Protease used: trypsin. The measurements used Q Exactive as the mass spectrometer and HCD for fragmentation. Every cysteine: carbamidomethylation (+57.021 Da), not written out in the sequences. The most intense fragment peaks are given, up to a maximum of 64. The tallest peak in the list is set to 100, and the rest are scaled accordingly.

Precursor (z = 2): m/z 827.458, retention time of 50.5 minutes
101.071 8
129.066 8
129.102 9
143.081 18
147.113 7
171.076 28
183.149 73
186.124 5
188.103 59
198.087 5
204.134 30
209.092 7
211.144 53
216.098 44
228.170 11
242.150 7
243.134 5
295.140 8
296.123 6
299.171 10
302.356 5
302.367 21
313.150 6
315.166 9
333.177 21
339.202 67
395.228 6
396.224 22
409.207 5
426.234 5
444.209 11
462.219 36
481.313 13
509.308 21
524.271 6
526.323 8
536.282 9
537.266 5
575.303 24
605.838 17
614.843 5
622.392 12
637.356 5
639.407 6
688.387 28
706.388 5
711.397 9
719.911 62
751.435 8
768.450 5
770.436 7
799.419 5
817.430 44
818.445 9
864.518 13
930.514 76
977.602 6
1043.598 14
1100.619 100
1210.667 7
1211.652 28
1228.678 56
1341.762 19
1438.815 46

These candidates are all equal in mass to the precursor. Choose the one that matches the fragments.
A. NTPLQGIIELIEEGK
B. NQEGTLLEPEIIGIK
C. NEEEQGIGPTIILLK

(A)
The b and y ions that match come to 19 for A, 2 for B and 2 for C.

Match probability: 99%
Annotation: 1100.619 y10, 930.514 y8, 183.149 internal PL-28, 339.202 internal PLQ, 719.911 y13(2+), 188.103 a2, 1228.678 y11, 211.144 internal PL, 1438.815 y13, 216.098 b2, 817.430 y7, 462.219 y4, 204.134 y2, 1211.652 y11-17, 688.387 y6, 575.303 y5, 396.224 internal PLQG, 509.308 internal PLQGI, 333.177 y3, 1341.762 y12, 605.838 y11-18(2+), 1043.598 y9, 622.392 internal PLQGII, 444.209 y4-18, 299.171 internal LQG, 536.282 b5-18, 315.166 y3-18, 818.445 precursor-18(2+), 129.102 y1-18, 711.397 y13-17(2+), 295.140 b3-18, 101.071 imm Q, 770.436 y14(2+), 242.150 internal LQ, 1210.667 y11-18, 147.113 y1, 313.150 b3, 296.123 b3-17, 614.843 y11(2+), 243.134 internal IE, 799.419 y7-18, 706.388 b7-18, 426.234 b4, 198.087 b2-18, 409.207 b4-17, 537.266 b5-17, 186.124 y2-18